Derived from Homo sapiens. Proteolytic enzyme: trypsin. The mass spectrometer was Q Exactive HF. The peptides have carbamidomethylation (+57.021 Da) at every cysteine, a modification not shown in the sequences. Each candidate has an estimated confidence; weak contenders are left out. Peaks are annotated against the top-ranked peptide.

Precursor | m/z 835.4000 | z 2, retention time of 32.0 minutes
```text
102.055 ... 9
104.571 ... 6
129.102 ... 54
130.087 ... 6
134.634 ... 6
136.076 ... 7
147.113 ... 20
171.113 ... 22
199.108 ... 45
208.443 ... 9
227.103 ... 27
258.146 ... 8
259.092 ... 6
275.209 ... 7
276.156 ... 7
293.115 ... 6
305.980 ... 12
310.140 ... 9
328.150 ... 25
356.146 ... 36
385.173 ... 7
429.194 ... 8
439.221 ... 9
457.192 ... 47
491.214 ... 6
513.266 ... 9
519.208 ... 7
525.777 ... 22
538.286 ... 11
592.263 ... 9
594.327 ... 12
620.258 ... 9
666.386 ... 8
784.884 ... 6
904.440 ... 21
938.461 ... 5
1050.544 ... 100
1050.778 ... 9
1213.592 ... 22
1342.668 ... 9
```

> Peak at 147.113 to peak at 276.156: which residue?
Difference 129.043, in line with glutamate (E) (residue mass 129.043).

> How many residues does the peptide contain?
It contains 14 residues.

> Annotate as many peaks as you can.
147.113 y1, 276.156 y2, 439.221 y3, 538.286 y4, 666.386 y5, 1050.544 y9, 525.777 y9^2, 1213.592 y10, 1342.668 y11, 784.884 y13^2, 199.108 b2, 328.150 b3, 457.192 b4, 620.258 b5, 129.102 y1-H2O, 130.087 y1-NH3, 258.146 y2-H2O, 310.140 b3-H2O, 171.113 a2, 592.263 a5, 227.103 int. PE, 259.092 int. EE, 293.115 int. EY, 356.146 int. PEE, 385.173 int. PESA, 513.266 int. PESAK, 519.208 int. PEEY, 102.055 imm(E), 136.076 imm(Y)

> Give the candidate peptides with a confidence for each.
TPEEYPESAKVYEK (high, 99%)

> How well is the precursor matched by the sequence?
Since the calculated m/z is 835.4014, the error works out to -1.7 ppm.

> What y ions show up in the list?
y1, y2, y3, y4, y5, y9, y10, y11 and y13.